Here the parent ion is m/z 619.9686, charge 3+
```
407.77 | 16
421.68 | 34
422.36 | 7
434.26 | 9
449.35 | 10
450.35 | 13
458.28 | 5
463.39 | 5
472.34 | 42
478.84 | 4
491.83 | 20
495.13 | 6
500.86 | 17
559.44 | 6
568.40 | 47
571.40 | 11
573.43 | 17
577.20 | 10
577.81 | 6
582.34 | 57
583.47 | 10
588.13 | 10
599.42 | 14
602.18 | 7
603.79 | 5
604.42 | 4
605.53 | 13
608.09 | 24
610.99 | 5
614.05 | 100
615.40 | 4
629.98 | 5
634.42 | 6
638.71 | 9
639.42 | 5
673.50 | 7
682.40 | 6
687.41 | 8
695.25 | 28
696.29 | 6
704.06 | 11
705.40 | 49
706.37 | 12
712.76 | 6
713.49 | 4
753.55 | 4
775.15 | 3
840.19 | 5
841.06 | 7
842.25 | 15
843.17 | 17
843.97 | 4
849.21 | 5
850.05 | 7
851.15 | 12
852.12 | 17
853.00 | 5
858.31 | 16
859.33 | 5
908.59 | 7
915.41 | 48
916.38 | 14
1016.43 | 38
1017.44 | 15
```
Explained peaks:
y(3) +C(cam)C(cam)R: 495.13
y(5) +LS: 695.25
y(6) +Y: 858.31
y(7) +G: 915.41
y(7) 2+: 458.28
y(8) +T: 1016.43
y(9) 2+ +H: 577.20
y(12) 2+ +LSA: 712.76
b(1) +(tmtpro)-E: 434.26
b(3) +LS: 634.42
b(4) +A: 705.40
b(5) 2+ +H: 421.68
b(6) 2+ +T: 472.34
b(7) 2+ +G: 500.86
b(9) 2+ +YL: 638.71
b(10) 2+ +S: 682.40
b(12) 2+ +C(cam)C(cam): 842.25
y(7)-H2O 2+: 449.35
y(9)-H2O 2+: 568.40
b(4)-H2O: 687.41
b(7)-H2O 2+: 491.83
b(8)-H2O 2+: 573.43
b(8) 2+ or y(4): 582.34
p-H2O 3+: 614.05
y(5) isotope: 696.29
b(4) isotope: 706.37
y(6) isotope: 859.33
y(7) isotope: 916.38
y(8) isotope: 1017.44
Top hit: (tmtpro)-ELSAHTGYLSC(cam)C(cam)R
Estimated probability: 0.99
Mods: a TMTpro tag on the N-terminus, carbamidomethylation on C11 and carbamidomethylation on C12 | Theoretical neutral mass: 1856.8834 Da | Precursor mass error: +0.3 ppm | Bond coverage: 10 of 12 | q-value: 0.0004 | Protein: Guanine nucleotide-binding protein G(I)/G(S)/G(T) subunit beta-3 (GNB3, P16520) | Location: 138-150 | Protein's organism: Homo sapiens | Neutral mass: 1856.884 Da

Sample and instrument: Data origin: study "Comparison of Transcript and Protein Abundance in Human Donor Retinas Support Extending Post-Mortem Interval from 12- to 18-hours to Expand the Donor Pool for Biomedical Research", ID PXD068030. The biological material was derived from Homo sapiens. Sample details: material: retina (macular punch inferior to fovea); mixed in multiplex: post-mortem interval 12 h and 18 h, 7 donors; fraction: high pH fraction 22% acetonitrile. The peptides come from proteins digested with trypsin. The mass spectrometer used was Orbitrap Eclipse, with CID as the fragmentation method. Fragments were measured at unit resolution, so match them within 0.5 m/z.